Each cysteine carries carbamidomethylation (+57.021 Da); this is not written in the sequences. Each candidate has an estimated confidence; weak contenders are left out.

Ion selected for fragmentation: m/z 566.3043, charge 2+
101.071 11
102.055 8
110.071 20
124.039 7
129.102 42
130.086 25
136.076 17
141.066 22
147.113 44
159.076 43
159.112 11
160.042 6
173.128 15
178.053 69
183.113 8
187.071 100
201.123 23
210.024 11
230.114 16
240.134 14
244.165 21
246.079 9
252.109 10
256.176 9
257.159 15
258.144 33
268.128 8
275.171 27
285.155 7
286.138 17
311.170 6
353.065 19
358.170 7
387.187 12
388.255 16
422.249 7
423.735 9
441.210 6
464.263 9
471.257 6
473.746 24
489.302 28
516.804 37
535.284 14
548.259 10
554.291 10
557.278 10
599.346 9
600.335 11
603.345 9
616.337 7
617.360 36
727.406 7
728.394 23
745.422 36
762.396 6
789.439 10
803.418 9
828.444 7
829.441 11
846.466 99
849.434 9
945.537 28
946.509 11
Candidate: GEVTQQTIQK (0.99)
Calculated monoisotopic mass: 1130.5932 Da
Precursor mass error: +0.8 ppm
Explained intensity: 64%
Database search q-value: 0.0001
Source protein: Calcium-responsive transactivator (SS18L1, O75177)
Taxon: Homo sapiens
Residues whose order the peaks leave open: G1-E2
Fragment ions:
147.11 → y1
275.17 → y2
388.26 → y3
489.30 → y4
617.36 → y5
745.42 → y6
846.47 → y7
423.74 → y7 2+
945.54 → y8
187.07 → b2
286.14 → b3
387.19 → b4
129.10 → y1-H2O
130.09 → y1-NH3
257.16 → y2-H2O
599.35 → y5-H2O
600.34 → y5-NH3
727.41 → y6-H2O
728.39 → y6-NH3
829.44 → y7-NH3
464.26 → y8-H2O 2+
268.13 → b3-H2O
159.08 → a2
258.14 → a3
173.13 → int(VT-CO)
183.11 → int(VT-H2O)
201.12 → int(VT)
230.11 → int(TQ)
358.17 → int(TQQ)
471.26 → int(QQTI)
101.07 → imm Q
102.06 → imm E

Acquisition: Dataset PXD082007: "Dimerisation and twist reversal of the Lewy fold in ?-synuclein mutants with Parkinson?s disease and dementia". The sample is from Homo sapiens. Sample conditions: material: brain; extract: sarkosyl-insoluble fraction; clinical group: Parkinson's disease; method: label-free LC-MS/MS, Q Exactive Plus. The proteins underwent trypsin digestion. Peptide fragmentation: HCD.